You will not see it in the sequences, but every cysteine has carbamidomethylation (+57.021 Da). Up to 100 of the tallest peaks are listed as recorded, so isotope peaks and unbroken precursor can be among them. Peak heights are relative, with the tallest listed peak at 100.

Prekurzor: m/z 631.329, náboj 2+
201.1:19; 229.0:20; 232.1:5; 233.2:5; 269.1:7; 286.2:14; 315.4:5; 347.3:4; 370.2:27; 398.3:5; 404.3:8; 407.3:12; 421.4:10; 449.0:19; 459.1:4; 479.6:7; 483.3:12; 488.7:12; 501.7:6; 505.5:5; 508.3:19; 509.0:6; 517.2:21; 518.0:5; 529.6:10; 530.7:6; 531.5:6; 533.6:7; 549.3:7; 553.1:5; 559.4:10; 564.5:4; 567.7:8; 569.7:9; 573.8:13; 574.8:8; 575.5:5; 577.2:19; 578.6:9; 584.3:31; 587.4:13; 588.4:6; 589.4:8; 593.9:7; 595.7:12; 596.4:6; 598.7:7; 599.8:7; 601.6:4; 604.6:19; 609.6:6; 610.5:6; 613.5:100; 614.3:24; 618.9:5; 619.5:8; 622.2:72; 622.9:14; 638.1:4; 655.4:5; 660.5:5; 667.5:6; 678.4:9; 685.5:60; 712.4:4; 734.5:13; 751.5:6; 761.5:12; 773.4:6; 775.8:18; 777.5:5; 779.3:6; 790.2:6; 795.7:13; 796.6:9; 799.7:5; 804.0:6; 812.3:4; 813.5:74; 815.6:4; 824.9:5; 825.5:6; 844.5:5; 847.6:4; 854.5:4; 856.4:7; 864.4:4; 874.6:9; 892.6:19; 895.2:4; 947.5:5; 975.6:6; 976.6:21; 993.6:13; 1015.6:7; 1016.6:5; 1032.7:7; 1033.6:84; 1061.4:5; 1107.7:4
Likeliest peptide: DLGYQTTLTNK[Label:13C(6)15N(2)]
Confidence: secure
Modifications: a heavy SILAC label on K11; Elemental formula: C48[13C]6H88N12[15N]2O20; Monoisotopic mass: 1260.6441 Da; Matched intensity: 50%; Backbone bonds with an ion: 10 of 10; Species: Staphylococcus aureus; Precursor neutral mass: 1260.643 Da
Fragment annotation: 1033.6 y9, 813.5 y7, 622.2 prec-H2O++, 685.5 y6, 584.3 y5, 370.2 y3, 976.6 y8, 229.0 b2, 449.0 b4, 892.6 b8, 201.1 a2, 577.2 b5, 286.2 b3, 573.8 y10++, 993.6 b9, 483.3 y4, 761.5 b7-H2O, 407.3 y7++, 421.4 a4, 559.4 b5-H2O, 874.6 b8-H2O, 678.4 b6, 1015.6 y9-H2O, 269.1 y2, 975.6 b9-H2O, 667.5 y6-H2O, 779.3 b7, 660.5 b6-H2O, 1107.7 b10

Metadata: The origin of the sample is Staphylococcus aureus subsp. aureus str. Newman. The digestion used trypsin. Fragmentation: CID. Low-resolution MS/MS; allow 0.5 m/z on fragment masses.